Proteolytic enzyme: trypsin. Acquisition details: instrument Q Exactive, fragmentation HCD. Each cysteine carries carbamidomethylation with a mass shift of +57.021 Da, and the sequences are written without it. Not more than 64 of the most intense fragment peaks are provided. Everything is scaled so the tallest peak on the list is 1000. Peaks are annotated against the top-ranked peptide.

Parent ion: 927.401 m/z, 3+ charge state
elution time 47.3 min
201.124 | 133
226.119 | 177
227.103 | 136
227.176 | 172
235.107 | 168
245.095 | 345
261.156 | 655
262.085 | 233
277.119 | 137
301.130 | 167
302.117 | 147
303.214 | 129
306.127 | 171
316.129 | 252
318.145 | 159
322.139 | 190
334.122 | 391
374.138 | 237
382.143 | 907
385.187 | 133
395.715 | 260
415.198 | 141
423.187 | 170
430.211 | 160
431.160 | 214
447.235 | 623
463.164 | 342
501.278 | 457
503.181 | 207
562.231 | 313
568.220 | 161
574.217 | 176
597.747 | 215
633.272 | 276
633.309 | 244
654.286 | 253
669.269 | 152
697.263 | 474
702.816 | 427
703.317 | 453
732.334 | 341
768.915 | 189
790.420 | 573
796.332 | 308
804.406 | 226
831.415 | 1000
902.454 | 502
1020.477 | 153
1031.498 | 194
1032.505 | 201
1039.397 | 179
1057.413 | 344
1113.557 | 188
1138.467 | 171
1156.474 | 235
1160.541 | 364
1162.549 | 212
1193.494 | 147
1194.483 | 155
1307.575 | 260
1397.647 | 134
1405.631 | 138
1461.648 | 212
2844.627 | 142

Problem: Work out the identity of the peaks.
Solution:
mz,ion
261.16,y2+ +NK
447.24,y3+ +W
633.31,y4+ +W
831.42,y6+ +PT
902.45,y7+ +A
1031.50,y8+ +E
1160.54,y9+ +E
1307.58,y10+ +M[Oxidation]
654.29,y10++
702.82,y11++ +P
1461.65,y12+ +G
322.14,b3+ +TGY
423.19,b4+ +T
1057.41,b10+
1156.47,b11+ +V
430.21,y3-NH3+
1397.65,y12-CH4SO+
1039.40,b10-H2O+
1138.47,b11-H2O+
302.12,internal GPM[Oxidation]
318.15,internal YGP
374.14,internal PM[Oxidation]E
385.19,internal PTW
431.16,internal GPM[Oxidation]E
503.18,internal PM[Oxidation]EE
574.22,internal PM[Oxidation]EEA
703.32,y11++ iso1
1032.51,y8+ iso1

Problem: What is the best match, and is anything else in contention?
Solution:
1. TGYTGEDGFEVYGPM[Oxidation]EEAPTWWNK (near certain, 99%)